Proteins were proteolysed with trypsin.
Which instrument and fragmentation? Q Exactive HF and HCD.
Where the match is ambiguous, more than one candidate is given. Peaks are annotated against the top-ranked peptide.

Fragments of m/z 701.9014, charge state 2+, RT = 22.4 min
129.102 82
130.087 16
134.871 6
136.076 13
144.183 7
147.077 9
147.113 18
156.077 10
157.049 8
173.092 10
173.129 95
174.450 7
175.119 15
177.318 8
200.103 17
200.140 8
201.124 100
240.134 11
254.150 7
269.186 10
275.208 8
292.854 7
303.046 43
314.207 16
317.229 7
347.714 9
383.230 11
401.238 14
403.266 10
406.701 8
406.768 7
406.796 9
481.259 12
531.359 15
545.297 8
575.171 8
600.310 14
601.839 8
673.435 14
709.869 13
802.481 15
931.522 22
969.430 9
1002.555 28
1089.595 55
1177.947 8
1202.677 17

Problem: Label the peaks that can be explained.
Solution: [(147.113, "y(1) +K"), (275.208, "y(2) +K"), (403.266, "y(3) +Q"), (531.359, "y(4) +K"), (673.435, "y(6) +AA"), (802.481, "y(7) +E"), (931.522, "y(8) +E"), (1002.555, "y(9) +A"), (1089.595, "y(10) +S"), (545.297, "y(10)^2"), (1202.677, "y(11) +L"), (601.839, "y(11)^2"), (201.124, "b(2) +SL"), (314.207, "b(3) +L"), (401.238, "b(4) +S"), (129.102, "y(1)-18"), (130.087, "y(1)-17"), (383.230, "b(4)-18"), (173.129, "a(2)"), (200.140, "internal AK")]

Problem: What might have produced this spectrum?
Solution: SLLSAEEAAKQKK
Posterior probability: 0.99
Alternative assignments: -

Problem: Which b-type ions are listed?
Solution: b2, b3 and b4.

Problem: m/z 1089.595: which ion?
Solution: The ion observed at m/z 1089.595 is y(10). It represents the last 10 residues (SAEEAAKQKK), charge 1+.

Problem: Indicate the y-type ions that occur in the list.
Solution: y1, y2, y3, y4, y6, y7, y8, y9, y10 and y11.

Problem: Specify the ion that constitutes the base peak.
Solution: m/z 201.124 is due to b(2), that is, the first 2 residues (SL), charge 1+.